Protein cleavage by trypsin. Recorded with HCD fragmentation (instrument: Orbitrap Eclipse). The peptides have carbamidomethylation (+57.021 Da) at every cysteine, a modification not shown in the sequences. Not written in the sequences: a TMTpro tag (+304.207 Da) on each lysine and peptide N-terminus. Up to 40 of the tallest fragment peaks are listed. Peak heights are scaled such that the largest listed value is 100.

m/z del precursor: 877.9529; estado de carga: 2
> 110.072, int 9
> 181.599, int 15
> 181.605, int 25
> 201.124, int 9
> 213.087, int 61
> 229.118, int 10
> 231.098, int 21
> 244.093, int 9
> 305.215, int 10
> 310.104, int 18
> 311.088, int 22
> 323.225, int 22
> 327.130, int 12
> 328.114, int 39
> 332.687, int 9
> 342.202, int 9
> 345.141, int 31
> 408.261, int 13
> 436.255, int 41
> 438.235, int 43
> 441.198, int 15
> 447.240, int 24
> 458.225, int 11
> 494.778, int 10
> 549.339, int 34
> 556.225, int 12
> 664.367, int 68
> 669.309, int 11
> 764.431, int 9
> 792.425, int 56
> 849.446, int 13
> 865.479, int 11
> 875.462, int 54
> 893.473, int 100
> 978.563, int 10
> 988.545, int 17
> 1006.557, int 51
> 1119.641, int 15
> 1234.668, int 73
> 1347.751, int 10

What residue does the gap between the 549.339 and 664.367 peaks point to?
Gap of 115.028 observed, consistent with residue mass 115.027 for aspartate (D).

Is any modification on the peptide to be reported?
Yes; oxidation on M12.

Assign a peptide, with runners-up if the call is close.
#1 MLDQTLLELNNM[Oxidation] [99%]

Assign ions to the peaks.
893.47: b5
664.37: b3
792.43: b4
875.46: b5-H2O
1006.56: b6
436.26: b1
549.34: b2
345.14: int(DQT)
988.55: b6-H2O
1119.64: b7
408.26: a1
327.13: int(DQT-H2O)
865.48: a5
458.23: int(LDQT)
229.12: int(LD)
305.22: intact tag
978.56: a6
201.12: int(LD-CO)
764.43: a4
244.09: int(DQ)

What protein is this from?
Isoform 2 of Tropomyosin alpha-1 chain (Tpm1, P58771-2), residues 273 to 284 (not unique: other genes encoding it, 2).

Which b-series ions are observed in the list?
b1, b2, b3, b4, b5, b6 and b7.

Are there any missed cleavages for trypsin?
It has none.

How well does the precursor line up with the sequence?
Error in ppm: -0.1 (calculated m/z 877.9530).